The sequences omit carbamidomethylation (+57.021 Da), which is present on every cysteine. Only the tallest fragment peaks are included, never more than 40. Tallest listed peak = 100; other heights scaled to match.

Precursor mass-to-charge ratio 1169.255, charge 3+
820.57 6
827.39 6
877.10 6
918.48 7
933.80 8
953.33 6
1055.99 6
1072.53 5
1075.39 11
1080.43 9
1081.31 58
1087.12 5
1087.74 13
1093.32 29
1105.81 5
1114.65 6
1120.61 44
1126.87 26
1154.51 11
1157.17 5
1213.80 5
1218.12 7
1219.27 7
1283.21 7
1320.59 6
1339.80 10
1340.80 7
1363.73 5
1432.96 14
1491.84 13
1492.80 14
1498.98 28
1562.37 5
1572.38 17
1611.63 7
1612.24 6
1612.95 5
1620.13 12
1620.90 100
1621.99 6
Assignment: AGHPFMWNEHLGYVLTCPSNLGTGLRGGVHVK at M+1 (likely) or AGHPFMWNEHLGYVLTCPSN[Deamidated]LGTGLRGGVHVK (long shot) or AGHPFMWN[Deamidated]EHLGYVLTCPSNLGTGLRGGVHVK (long shot)
From protein: Creatine kinase M-type (Ckm, P07310)
Species: Mus musculus
Measured neutral mass: 3504.743 Da (M+1 peak)
Labelled peaks (best match):
820.57 6 b14++
827.39 6 b7
877.10 6 n/a
918.48 7 n/a
933.80 8 y18++
953.33 6 n/a
1055.99 6 n/a
1072.53 5 n/a
1075.39 11 n/a
1080.43 9 y11
1081.31 58 n/a
1087.12 5 n/a
1087.74 13 n/a
1093.32 29 y21++
1105.81 5 n/a
1114.65 6 n/a
1120.61 44 b31+++
1126.87 26 n/a
1154.51 11 n/a
1157.17 5 n/a
1213.80 5 n/a
1218.12 7 y23++
1219.27 7 n/a
1283.21 7 n/a
1320.59 6 n/a
1339.80 10 y25++
1340.80 7 n/a
1363.73 5 n/a
1432.96 14 y26++
1491.84 13 y15
1492.80 14 y15 isotope
1498.98 28 n/a
1562.37 5 n/a
1572.38 17 n/a
1611.63 7 n/a
1612.24 6 n/a
1612.95 5 n/a
1620.13 12 y29++
1620.90 100 n/a
1621.99 6 n/a

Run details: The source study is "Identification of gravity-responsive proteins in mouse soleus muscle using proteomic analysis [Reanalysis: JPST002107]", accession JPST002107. Species: Mus musculus. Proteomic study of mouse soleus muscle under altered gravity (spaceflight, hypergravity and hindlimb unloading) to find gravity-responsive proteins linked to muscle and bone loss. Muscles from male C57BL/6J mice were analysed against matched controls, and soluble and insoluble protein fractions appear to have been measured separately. Protease: trypsin. Measured on LTQ Orbitrap Elite (CID). Fragment m/z values are accurate only to about 0.5.